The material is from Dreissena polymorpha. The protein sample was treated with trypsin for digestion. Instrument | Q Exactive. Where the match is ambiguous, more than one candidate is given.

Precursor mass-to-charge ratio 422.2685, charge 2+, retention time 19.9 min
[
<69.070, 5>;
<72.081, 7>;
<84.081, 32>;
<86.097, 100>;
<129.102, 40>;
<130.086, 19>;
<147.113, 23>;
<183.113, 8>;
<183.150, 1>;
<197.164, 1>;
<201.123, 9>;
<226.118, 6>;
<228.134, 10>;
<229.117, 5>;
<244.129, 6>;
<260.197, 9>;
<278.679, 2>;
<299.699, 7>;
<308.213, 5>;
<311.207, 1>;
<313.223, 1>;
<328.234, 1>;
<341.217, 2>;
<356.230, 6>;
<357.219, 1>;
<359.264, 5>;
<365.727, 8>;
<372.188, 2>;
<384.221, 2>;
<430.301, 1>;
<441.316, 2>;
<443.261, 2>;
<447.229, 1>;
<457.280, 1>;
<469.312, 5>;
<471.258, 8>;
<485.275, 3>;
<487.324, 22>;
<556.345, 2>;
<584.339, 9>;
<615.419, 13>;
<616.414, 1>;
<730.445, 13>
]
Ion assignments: 147.113 -> y(1), 260.197 -> y(2), 359.264 -> y(3), 430.301 -> y(4), 487.324 -> y(5), 615.419 -> y(6), 308.213 -> y(6)^2, 730.445 -> y(7), 365.727 -> y(7)^2, 229.117 -> b(2), 485.275 -> b(5), 584.339 -> b(6), 129.102 -> y(1)-H2O, 130.086 -> y(1)-NH3, 299.699 -> y(6)-NH3^2, 201.123 -> a(2), 457.280 -> a(5), 556.345 -> a(6), 228.134 -> int GAV, 244.129 -> int DK, 341.217 -> int GAVL, 356.230 -> int KGAV, 372.188 -> int DKGA, 72.081 -> V immonium, 84.081 -> K-NH3 immonium, 86.097 -> L/I immonium
Putative IDs:
- IDKGAVLK: 99%
Intensity explained: 88%; Order taken from the database: none